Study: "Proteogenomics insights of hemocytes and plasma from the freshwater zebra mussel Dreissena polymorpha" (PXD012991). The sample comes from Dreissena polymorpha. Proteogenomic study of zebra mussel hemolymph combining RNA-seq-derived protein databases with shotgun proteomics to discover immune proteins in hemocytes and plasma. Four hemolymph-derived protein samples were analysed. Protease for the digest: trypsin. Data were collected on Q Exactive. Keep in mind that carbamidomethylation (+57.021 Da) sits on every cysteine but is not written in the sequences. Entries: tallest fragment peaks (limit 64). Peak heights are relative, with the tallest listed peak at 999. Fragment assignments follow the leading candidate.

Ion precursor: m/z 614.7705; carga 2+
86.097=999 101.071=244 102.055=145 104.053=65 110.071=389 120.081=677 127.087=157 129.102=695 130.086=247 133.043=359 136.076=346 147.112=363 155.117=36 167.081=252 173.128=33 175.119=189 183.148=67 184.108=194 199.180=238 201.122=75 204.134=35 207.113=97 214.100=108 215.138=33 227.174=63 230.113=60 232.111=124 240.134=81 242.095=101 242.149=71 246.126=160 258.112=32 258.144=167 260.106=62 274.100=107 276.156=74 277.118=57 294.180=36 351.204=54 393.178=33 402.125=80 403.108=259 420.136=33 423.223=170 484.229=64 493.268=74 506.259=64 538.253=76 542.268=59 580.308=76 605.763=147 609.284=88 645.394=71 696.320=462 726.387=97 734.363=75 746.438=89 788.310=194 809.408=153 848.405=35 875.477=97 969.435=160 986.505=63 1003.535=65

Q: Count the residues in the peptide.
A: Length: 10 residues.

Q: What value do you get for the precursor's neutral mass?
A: 1227.526 Da, found by subtracting 1.00728 from the m/z and multiplying the difference by 2.

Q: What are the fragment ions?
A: y1 +K 147.112 | y2 +E 276.156 | y3 +F 423.223 | y4 +D 538.253 | y5 +A 609.284 | y6 +S 696.320 | y7 +I 809.408 | y8 +C 969.435 | b2 +QM 260.106 | b3 +C 420.136 | y1-H2O 129.102 | y1-NH3 130.086 | y2-H2O 258.144 | b2-H2O 242.095 | b3-H2O 402.125 | b3-NH3 403.108 | b7-H2O 788.310 | a1 101.071 | a2 232.111 | p-H2O++ 605.763 | internal-IS-CO 173.128 | internal-IS 201.122 | internal-FE 277.118 | L/I immonium 86.097 | E immonium 102.055 | M immonium 104.053 | F immonium 120.081 | C(cam) immonium 133.043

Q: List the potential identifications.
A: QMCISADFEK 0.99
Likely co-fragmented peptide: LLQETSGLLQK [z=2] - b2 227.174 | y6 645.394 | y7 746.438 | y8 875.477 | y9 1003.535